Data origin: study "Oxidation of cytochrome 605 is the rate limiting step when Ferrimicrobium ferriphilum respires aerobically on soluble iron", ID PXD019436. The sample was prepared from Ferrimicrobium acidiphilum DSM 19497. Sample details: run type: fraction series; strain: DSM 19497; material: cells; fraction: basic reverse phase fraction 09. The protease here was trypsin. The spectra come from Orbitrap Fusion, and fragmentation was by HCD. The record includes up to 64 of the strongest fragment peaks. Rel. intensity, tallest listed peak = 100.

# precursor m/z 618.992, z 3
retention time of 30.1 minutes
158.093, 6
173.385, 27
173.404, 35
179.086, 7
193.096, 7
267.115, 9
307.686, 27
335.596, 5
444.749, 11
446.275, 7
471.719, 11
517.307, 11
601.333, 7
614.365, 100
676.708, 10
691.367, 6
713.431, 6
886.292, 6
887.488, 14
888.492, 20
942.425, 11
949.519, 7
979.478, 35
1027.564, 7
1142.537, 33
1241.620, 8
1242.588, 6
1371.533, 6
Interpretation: GYLSSKEDVYVPASLAR
Confidence: highly likely, 90%
Alternatives: none
Theoretical neutral mass: 1853.9523 Da; Matched intensity: 54%; Protein: Transcription termination factor Rho (rho, A0A0D8FWA6); Species: Ferrimicrobium acidiphilum; Residues the ladder does not order: G1-V9, S14-R17
Peaks accounted for: 158.093 -> y1-NH3, 193.096 -> a2, 307.686 -> y6++, 446.275 -> y4, 517.307 -> y5, 614.365 -> y6, 713.431 -> y7, 979.478 -> b9, 1142.537 -> b10, 1241.620 -> b11